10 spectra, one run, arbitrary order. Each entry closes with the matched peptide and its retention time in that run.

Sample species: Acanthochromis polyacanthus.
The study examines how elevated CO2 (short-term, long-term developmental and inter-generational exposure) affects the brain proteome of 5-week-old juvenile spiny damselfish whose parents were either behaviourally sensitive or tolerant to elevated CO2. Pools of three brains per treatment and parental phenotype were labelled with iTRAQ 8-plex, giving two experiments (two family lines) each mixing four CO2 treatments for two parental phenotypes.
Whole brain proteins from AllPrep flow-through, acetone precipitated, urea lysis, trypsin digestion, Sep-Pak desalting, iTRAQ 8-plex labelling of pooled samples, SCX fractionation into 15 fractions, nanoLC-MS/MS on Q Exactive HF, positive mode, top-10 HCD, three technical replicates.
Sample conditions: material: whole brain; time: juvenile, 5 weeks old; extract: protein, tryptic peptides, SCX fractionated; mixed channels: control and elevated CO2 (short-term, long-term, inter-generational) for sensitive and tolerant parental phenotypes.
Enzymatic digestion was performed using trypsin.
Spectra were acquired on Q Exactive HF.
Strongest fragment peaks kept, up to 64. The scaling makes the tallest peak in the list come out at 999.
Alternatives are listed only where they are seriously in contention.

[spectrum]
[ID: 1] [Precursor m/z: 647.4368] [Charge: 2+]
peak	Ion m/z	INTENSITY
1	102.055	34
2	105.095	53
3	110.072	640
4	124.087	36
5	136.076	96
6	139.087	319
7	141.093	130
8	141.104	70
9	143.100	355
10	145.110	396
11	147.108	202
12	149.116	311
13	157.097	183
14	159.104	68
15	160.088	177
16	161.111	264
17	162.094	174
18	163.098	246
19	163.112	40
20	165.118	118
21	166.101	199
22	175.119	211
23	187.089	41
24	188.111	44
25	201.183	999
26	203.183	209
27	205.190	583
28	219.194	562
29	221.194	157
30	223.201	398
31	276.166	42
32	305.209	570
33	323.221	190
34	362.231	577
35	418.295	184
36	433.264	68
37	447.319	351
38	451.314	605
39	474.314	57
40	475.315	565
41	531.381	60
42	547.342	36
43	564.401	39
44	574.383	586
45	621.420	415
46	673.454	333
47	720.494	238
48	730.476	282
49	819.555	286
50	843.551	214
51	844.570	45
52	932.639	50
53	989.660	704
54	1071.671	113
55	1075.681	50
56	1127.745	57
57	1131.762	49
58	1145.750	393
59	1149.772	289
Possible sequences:
* (itraq8)-GIVVGIK(itraq8) (prob. 99%)
Annotated peaks:
* 451.314 = y1
* 574.383 = b3
* 362.231 = b1
* 305.209 = tag ion
* 475.315 = b2
* 621.420 = y3
* 447.319 = a2
* 673.454 = b4
* 819.555 = y5
* 730.476 = b5
* 720.494 = y4
* 843.551 = b6
* 932.639 = y6
* 564.401 = y2
Elution time: 20.9 minutes

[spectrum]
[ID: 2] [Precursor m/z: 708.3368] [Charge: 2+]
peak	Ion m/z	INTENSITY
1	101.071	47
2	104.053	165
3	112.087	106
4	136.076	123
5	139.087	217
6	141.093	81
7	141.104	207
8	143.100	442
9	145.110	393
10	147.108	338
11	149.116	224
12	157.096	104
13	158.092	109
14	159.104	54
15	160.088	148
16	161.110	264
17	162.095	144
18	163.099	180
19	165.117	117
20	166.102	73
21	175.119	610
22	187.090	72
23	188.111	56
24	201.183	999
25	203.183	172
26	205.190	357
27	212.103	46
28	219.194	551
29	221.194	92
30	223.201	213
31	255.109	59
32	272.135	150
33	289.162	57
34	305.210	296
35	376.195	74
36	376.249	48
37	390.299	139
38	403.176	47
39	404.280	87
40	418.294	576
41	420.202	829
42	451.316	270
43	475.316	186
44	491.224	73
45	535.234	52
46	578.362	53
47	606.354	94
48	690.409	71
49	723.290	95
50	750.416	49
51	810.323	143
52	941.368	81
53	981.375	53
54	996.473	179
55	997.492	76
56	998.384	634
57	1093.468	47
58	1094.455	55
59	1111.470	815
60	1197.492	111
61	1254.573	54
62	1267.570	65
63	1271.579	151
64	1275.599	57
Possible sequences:
* (itraq8)-LGMSGMDMNR (prob. 99%)
Annotated peaks:
* 420.202 = y3
* 998.384 = y9
* 175.119 = y1
* 418.294 = b1
* 305.210 = tag ion
* 475.316 = b2
* 996.473 = b7
* 104.053 = M immonium
* 272.135 = y2-NH3
* 810.323 = y7
* 390.299 = a1
* 158.092 = y1-NH3
* 112.087 = R-NH3 immonium
* 723.290 = y6
* 606.354 = b3
* 941.368 = y8
* 289.162 = y2
* 981.375 = y9-NH3
* 578.362 = a3
* 535.234 = y4
* 750.416 = b5
* 403.176 = y3-NH3
Elution time: 22.2 minutes

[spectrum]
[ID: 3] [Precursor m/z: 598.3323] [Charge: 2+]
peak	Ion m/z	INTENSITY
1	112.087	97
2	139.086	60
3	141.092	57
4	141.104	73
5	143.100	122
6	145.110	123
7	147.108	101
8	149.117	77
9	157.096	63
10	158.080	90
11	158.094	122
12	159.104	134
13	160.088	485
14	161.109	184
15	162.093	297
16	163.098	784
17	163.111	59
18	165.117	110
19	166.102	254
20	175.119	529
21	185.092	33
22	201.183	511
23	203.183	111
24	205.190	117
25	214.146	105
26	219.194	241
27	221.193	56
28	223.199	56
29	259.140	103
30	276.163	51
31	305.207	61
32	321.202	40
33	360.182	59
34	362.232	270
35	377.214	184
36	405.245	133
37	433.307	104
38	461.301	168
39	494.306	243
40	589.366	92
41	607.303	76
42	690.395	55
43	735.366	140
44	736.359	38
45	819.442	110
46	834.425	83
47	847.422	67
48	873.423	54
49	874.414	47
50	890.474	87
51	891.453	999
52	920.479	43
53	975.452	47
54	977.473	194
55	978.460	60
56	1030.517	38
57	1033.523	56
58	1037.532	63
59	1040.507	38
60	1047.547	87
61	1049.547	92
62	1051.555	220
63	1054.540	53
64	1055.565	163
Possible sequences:
* (itraq8)-GVQTETTR (prob. 99%)
Annotated peaks:
* 175.119 = y1
* 362.232 = b1
* 377.214 = y3
* 461.301 = b2
* 735.366 = y6
* 158.094 = y1-NH3
* 819.442 = b5
* 433.307 = a2
* 259.140 = y2-NH3
* 112.087 = R-NH3 immonium
* 589.366 = b3
* 834.425 = y7
* 607.303 = y5
* 360.182 = y3-NH3
* 276.163 = y2
Elution time: 7.3 minutes

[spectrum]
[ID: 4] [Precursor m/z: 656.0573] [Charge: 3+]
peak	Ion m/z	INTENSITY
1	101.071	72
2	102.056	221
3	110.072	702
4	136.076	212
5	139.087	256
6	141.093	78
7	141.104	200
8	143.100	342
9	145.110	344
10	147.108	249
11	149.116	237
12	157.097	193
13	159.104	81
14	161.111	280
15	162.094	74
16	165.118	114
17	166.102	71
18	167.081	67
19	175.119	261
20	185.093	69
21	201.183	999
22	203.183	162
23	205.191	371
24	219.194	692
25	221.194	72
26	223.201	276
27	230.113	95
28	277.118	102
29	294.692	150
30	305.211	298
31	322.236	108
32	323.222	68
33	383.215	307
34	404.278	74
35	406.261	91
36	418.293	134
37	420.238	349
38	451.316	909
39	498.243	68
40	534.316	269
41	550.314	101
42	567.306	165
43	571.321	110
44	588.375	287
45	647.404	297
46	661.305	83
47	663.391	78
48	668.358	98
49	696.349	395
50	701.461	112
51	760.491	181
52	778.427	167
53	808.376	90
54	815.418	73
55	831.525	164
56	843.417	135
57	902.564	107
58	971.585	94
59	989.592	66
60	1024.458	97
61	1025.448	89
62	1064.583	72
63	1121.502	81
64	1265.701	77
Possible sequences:
* (itraq8)-TQILAASFELHK(itraq8) (prob. 99%)
Annotated peaks:
* 451.316 = y1
* 110.072 = H immonium
* 305.211 = tag ion
* 647.404 = b3
* 588.375 = y2
* 534.316 = b2
* 102.056 = E immonium
* 760.491 = b4
* 831.525 = b5
* 294.692 = y2²⁺
* 701.461 = y3
* 902.564 = b6
* 230.113 = internal-AAS
* 971.585 = b7-H2O
* 406.261 = b1
* 1265.701 = b9
* 101.071 = Q immonium
* 989.592 = b7
Elution time: 28.4 minutes

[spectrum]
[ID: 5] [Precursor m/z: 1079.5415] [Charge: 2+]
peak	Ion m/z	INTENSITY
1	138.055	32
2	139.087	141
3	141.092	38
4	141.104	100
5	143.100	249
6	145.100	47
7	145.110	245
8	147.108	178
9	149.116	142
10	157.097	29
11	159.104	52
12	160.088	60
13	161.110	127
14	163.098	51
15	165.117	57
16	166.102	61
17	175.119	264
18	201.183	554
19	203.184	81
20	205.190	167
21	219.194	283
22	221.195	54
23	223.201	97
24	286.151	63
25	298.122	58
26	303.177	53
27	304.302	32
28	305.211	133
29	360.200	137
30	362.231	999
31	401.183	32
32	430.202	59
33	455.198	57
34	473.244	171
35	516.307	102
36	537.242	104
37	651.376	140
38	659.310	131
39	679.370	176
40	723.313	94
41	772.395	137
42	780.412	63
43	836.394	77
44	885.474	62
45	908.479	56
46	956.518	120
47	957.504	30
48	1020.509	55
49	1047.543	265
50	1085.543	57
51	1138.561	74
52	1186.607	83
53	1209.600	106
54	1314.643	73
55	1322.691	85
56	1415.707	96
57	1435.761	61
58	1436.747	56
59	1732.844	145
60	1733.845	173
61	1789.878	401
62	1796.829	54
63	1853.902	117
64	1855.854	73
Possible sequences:
* (itraq8)-GPGYTQTEAILGESM(ox)QR (prob. 99%)
Annotated peaks:
* 362.231 = b1
* 1047.543 = precursor-CH4SO²⁺
* 175.119 = y1
* 679.370 = b4
* 1733.845 = y16-CH4SO 13C
* 473.244 = y4-CH4SO
* 1732.844 = y16-CH4SO
* 651.376 = a4
* 772.395 = y7-CH4SO
* 305.211 = tag ion
* 659.310 = y6-CH4SO
* 956.518 = y9-CH4SO
* 1209.600 = b9
* 537.242 = y4
* 516.307 = b3
* 1415.707 = y13-CH4SO
* 723.313 = y6
* 1322.691 = b10
* 1186.607 = y11-CH4SO
* 836.394 = y7
* 1138.561 = b8
* 780.412 = b5
* 286.151 = y2-NH3
* 885.474 = y8-CH4SO
* 1435.761 = b11
* 908.479 = b6
* 1020.509 = y9
* 1796.829 = y16
* 303.177 = y2
Elution time: 24.3 minutes

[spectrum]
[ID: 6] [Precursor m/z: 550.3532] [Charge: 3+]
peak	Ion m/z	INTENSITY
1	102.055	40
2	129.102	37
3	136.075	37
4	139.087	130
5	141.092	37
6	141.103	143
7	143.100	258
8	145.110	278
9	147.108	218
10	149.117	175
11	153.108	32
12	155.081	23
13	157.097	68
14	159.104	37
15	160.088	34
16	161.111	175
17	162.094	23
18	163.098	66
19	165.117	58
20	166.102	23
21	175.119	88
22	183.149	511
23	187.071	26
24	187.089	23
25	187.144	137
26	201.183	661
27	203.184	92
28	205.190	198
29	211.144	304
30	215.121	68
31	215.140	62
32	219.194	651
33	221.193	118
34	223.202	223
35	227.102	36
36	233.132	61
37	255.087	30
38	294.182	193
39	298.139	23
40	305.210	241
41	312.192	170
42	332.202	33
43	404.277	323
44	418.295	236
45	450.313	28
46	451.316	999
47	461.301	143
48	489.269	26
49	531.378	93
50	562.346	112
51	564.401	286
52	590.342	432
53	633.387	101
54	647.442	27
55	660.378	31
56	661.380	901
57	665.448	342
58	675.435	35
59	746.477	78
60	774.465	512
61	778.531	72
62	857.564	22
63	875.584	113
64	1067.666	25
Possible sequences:
* (itraq8)-VGEALPLTLK(itraq8) (prob. 99%)
Annotated peaks:
* 451.316 = y1
* 661.380 = b4
* 774.465 = b5
* 590.342 = b3
* 665.448 = y3
* 404.277 = b1
* 564.401 = y2
* 305.210 = tag ion
* 294.182 = internal-PLT-H2O
* 312.192 = internal-PLT
* 461.301 = b2
* 875.584 = y5
* 562.346 = a3
* 633.387 = a4
* 778.531 = y4
* 102.055 = E immonium
* 647.442 = y3-H2O
Elution time: 29.5 minutes

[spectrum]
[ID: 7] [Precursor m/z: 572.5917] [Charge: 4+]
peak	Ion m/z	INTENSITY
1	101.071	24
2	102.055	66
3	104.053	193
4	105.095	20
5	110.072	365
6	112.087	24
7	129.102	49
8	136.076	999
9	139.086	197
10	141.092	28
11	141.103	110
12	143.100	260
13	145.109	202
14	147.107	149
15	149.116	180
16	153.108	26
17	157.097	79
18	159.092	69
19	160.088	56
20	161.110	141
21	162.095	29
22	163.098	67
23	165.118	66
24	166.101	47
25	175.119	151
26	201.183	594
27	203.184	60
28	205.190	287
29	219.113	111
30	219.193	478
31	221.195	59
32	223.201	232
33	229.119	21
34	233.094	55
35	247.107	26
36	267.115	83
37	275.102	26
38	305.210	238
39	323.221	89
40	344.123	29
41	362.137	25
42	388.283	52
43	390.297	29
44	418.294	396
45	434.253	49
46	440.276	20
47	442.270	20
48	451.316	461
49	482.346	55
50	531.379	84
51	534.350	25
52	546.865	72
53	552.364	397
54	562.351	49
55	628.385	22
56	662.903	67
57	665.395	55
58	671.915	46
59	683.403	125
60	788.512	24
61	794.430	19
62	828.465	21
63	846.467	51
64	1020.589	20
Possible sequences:
* (itraq8)-IIK(itraq8)EYSVYMTK(itraq8) (prob. 99%)
Annotated peaks:
* 136.076 = Y immonium
* 451.316 = y1
* 552.364 = y2
* 418.294 = b1
* 305.210 = tag ion
* 104.053 = M immonium
* 683.403 = y3
* 531.379 = b2
* 546.865 = b4²⁺
* 662.903 = b6-H2O²⁺
* 102.055 = E immonium
* 665.395 = y3-H2O
* 482.346 = b3²⁺
* 846.467 = y4
* 671.915 = b6²⁺
* 390.297 = a1
* 534.350 = y2-H2O
Elution time: 27.5 minutes

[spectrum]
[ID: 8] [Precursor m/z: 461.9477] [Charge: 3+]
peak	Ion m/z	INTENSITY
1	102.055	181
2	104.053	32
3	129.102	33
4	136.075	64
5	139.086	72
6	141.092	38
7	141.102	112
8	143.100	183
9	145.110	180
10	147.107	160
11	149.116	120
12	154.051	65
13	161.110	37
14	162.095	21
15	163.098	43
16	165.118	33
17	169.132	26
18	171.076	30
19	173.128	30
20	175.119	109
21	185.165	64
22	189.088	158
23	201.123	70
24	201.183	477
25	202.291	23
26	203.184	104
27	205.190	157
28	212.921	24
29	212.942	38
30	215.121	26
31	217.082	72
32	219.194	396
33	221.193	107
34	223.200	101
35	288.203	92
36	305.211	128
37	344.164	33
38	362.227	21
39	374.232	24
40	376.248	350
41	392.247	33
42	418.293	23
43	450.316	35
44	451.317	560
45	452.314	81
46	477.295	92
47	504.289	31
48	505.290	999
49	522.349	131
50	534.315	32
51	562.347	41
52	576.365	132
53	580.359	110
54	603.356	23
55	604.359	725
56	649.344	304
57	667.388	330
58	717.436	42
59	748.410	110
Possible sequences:
* (itraq8)-AEVISEK(itraq8) (prob. 98%)
Annotated peaks:
* 505.290 = b2
* 604.359 = b3
* 451.317 = y1
* 376.248 = b1
* 667.388 = y3
* 102.055 = E immonium
* 189.088 = internal-SE-CO
* 576.365 = a3
* 305.211 = tag ion
* 580.359 = y2
* 477.295 = a2
* 217.082 = internal-SE
* 201.123 = internal-IS
* 717.436 = b4
* 562.347 = y2-H2O
* 173.128 = internal-IS-CO
Elution time: 17.1 minutes

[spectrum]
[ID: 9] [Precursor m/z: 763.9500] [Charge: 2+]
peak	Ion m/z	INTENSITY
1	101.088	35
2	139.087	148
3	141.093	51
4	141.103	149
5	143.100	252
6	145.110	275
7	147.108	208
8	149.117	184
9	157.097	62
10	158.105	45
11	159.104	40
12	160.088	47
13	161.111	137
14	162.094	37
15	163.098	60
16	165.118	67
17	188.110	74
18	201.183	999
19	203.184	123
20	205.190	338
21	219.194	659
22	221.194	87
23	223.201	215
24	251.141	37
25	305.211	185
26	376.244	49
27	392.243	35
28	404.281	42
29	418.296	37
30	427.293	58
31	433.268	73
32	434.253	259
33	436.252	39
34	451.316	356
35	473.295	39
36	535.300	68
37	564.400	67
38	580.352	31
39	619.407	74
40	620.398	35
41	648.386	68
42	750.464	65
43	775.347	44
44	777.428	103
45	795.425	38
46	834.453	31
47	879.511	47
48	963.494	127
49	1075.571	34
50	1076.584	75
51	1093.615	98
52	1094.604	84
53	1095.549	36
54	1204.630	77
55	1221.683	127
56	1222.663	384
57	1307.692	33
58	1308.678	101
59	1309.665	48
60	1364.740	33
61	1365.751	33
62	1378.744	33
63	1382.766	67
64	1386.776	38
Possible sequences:
* (itraq8)-ETLEGEIK(itraq8) (prob. 99%)
Annotated peaks:
* 451.316 = y1
* 434.253 = b1
* 305.211 = tag ion
* 963.494 = b6
* 777.428 = b4
* 1076.584 = b7
* 648.386 = b3
* 535.300 = b2
* 564.400 = y2
* 750.464 = y4
* 879.511 = y5
* 620.398 = a3
* 834.453 = b5
Elution time: 19.3 minutes

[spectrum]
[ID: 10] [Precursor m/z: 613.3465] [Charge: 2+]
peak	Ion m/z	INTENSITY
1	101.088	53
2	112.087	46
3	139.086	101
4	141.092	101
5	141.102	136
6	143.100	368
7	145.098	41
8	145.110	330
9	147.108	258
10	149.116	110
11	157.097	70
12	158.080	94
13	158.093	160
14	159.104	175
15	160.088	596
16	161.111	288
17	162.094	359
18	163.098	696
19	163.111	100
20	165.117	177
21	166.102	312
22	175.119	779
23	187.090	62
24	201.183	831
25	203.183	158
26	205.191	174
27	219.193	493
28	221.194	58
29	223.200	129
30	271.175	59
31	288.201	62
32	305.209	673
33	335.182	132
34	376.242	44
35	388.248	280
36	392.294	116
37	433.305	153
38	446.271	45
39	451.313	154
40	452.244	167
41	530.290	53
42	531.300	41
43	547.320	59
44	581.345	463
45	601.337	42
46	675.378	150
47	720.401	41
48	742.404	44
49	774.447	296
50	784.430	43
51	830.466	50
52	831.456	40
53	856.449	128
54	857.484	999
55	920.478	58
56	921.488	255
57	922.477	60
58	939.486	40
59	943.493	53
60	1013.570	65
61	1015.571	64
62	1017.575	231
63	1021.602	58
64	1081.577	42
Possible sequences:
* (itraq8)-M(ox)VQTGTLR (prob. 99%)
Annotated peaks:
* 175.119 = y1
* 581.345 = precursor-CH4SO²⁺
* 774.447 = y7
* 452.244 = b1
* 158.093 = y1-NH3
* 675.378 = y6
* 288.201 = y2
* 271.175 = y2-NH3
* 547.320 = y5
* 920.478 = b6-H2O
* 530.290 = y5-NH3
* 112.087 = R-NH3 immonium
* 446.271 = y4
Elution time: 14.5 minutes